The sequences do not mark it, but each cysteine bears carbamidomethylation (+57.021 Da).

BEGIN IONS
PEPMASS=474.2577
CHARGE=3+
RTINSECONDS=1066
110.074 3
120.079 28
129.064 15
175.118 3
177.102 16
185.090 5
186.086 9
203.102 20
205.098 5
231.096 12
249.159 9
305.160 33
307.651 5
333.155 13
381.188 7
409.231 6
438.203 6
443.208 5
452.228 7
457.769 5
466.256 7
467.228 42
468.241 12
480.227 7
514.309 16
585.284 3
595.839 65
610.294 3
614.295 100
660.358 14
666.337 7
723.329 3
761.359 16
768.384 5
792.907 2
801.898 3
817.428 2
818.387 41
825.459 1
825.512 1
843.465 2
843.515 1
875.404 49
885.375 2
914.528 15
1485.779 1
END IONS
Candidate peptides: {"TEYIAGVRPWTK": 0.90}
PTMs: none
Chemical formula: C66H101N17O18
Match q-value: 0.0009
Labelled peaks:
  203.102 a2+
  231.096 b2+
  457.769 y8++
  514.309 y9++
  595.839 y10++
  660.358 y11++
  825.459 y7-H2O+
  914.528 y8+

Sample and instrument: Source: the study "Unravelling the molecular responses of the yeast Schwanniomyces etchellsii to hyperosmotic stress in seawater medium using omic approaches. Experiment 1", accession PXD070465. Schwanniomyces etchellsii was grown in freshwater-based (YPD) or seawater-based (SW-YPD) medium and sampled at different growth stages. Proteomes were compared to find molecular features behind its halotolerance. Recorded for this sample: organism: Schwanniomyces etchellsii; strain: CECT 11406; material: yeast cells. For digestion, trypsin was used. Recorded on TripleTOF 6600+.